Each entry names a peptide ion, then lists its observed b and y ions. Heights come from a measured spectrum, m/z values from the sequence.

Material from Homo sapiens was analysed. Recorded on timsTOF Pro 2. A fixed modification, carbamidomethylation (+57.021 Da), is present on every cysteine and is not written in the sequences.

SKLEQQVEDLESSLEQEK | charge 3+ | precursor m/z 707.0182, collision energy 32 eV
276.155 <336> "y2"
329.218 <267> "b3"
357.693 <465> "b6++"
404.214 <214> "y3"
407.227 <481> "b7++"
410.706 <712> "y7++"
458.261 <360> "b4"
529.262 <279> "b9++"
533.257 <206> "y4"
585.804 <340> "b10++"
586.320 <267> "b5"
646.341 <222> "y5"
650.325 <109> "b11++"
714.378 <267> "b6"
733.373 <372> "y6"
737.357 <287> "b13++"
767.368 <307> "y13++"
813.446 <409> "b7"
820.405 <999> "y7"
895.918 <202> "y15++"
942.489 <44> "b8"
949.447 <453> "y8"
1057.516 <202> "b9"
1062.531 <93> "y9"
1170.600 <162> "b10"
1177.558 <433> "y10"
1299.643 <150> "b11"

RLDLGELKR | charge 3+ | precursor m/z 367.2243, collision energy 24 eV
303.214 <784> "y2"
385.219 <999> "b3"
416.298 <422> "y3"
498.303 <362> "b4"
545.341 <207> "y4"
555.325 <818> "b5"
602.362 <706> "y5"
684.367 <422> "b6"
830.473 <379> "y7"

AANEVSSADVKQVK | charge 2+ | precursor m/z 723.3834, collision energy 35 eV
485.235 <999> "b5"
502.335 <164> "y4"
716.430 <931> "y6"
730.337 <807> "b8"
787.467 <301> "y7"
961.531 <890> "y9"
1060.600 <274> "y10"

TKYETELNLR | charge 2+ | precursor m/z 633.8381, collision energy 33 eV
230.150 <84> "b2"
393.213 <152> "b3"
402.246 <225> "y3"
515.330 <269> "y4"
522.256 <243> "b4"
623.304 <106> "b5"
644.373 <160> "y5"
745.420 <301> "y6"
752.346 <44> "b6"
865.430 <98> "b7"
874.463 <461> "y7"
1037.526 <999> "y8"
1092.557 <20> "b9"
1165.621 <40> "y9"

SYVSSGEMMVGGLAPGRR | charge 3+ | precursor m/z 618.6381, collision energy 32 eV
251.103 <132> "b2"
331.220 <3> "y2"
350.171 <66> "b3"
363.722 <16> "y7++"
392.233 <12> "y8++"
437.203 <36> "b4"
441.767 <25> "y9++"
485.294 <22> "y4"
507.287 <18> "y10++"
524.235 <6> "b5"
556.331 <2> "y5"
572.808 <66> "y11++"
581.257 <6> "b6"
637.329 <48> "y12++"
665.840 <239> "y13++"
669.415 <2> "y6"
709.356 <270> "y14++"
710.299 <3> "b7"
726.437 <17> "y7"
752.872 <999> "y15++"
783.458 <45> "y8"
802.406 <445> "y16++"
841.340 <2> "b8"
882.527 <13> "y9"
883.937 <19> "y17++"
972.380 <1> "b9"
1013.567 <12> "y10"
1071.448 <1> "b10"
1128.470 <4> "b11"
1144.608 <7> "y11"
1185.491 <9> "b12"
1330.672 <4> "y13"
1417.704 <4> "y14"
1504.736 <3> "y15"